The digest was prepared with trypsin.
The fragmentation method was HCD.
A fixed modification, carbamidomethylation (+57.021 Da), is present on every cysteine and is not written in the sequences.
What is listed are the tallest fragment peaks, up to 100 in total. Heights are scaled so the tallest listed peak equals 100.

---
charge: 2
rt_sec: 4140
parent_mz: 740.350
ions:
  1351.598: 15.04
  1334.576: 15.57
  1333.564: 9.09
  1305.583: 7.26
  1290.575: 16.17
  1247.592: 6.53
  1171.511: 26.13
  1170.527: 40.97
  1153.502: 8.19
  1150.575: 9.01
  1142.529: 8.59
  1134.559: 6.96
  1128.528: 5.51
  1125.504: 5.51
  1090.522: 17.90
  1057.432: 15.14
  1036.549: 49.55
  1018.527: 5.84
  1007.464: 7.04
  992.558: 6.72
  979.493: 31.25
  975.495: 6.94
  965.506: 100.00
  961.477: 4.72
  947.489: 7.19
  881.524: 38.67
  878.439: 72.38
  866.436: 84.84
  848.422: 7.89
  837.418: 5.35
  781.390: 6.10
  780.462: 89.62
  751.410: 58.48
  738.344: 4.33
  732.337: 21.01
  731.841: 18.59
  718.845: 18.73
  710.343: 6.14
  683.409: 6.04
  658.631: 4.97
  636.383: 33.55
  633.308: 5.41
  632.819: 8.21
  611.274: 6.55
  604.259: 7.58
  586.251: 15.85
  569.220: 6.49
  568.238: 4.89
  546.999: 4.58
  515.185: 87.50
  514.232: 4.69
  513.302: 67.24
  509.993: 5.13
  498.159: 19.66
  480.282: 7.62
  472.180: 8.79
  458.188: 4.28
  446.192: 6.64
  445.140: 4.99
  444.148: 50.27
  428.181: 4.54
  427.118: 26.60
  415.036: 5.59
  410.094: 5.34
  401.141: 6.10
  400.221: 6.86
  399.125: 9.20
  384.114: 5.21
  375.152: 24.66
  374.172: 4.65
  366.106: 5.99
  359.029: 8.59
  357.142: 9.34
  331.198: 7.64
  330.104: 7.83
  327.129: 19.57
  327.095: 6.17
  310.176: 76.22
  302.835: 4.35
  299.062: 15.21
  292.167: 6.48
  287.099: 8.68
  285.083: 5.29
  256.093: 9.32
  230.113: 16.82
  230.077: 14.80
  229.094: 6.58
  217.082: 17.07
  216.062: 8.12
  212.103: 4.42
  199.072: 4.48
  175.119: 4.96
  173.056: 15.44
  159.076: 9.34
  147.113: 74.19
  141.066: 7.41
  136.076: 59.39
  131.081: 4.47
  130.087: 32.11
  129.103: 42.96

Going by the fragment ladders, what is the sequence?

Precursor m/z = 740.350, charge = 2+, neutral mass = 1478.685 Da.

For the y series, read from the C-terminus and start from water plus a proton (19.018):
y1 147.113: +128.095 = K
y2 310.176: +163.063 = Y
y4 480.282: +170.106 = possibly A + V, or G + L/I (order not shown)
y5 636.383: +156.101 = R
y6 751.410: +115.027 = D
y7 866.436: +115.026 = D
y8 965.506: +99.070 = V
y9 1036.549: +71.043 = A
y10 1150.575: +114.026 = N
From the end of the y ladder to the whole peptide (MH+): 329.12 = a gap that this step does not resolve

b-ion series, N-terminus onward, starting at 1.007 (a proton):
b 216.062: +215.055 = a gap that this step does not resolve
b 330.104: +114.042 = N
b 444.148: +114.044 = N
b 515.185: +71.037 = A
b 1057.432: +542.247 = a gap that this step does not resolve
b 1170.527: +113.095 = L/I
How far from the last b ion to MH+ minus water? 291.16 = possibly K + Y (order not shown)

Given the precursor mass, the b ion at 1057.432 and the y ion at 480.282 break bonds that are 57.01 apart: G

What the steps support is {215.055}NNAVDDRGLYK; they leave the rest open. Leu and Ile weigh the same, so both are written L.

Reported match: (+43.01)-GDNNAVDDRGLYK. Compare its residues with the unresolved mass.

215.055 Da is (+43.01)-GD, whose residues add up to 215.054.
Whole peptide: calculated 1478.675 Da, measured 1478.685.

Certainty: fairly high, 90%
Marked peaks: y8 at 965.506, b5 at 515.185, y7 at 866.436, y2 at 310.176, y1 at 147.113, immonium Y at 136.076, y6 at 751.410, b4 at 444.148, y9 at 1036.549, y1-H2O at 129.103, b11 at 1170.527, y5 at 636.383, y1-NH3 at 130.087, b4-NH3 at 427.118, parent-NH3++ M+1 at 732.337, b5-NH3 at 498.159, parent-NH3++ at 731.841, b10 at 1057.432, int DN at 230.077, b12 at 1333.564, y10 at 1150.575, y11++ at 632.819, b11-NH3 at 1153.502, b2 at 216.062, y7-H2O at 848.422, b3 at 330.104, y4 at 480.282, a12 at 1305.583, y8-H2O at 947.489, int NN at 229.094, y11-NH3 at 1247.592, y2-H2O at 292.167, y9-H2O at 1018.527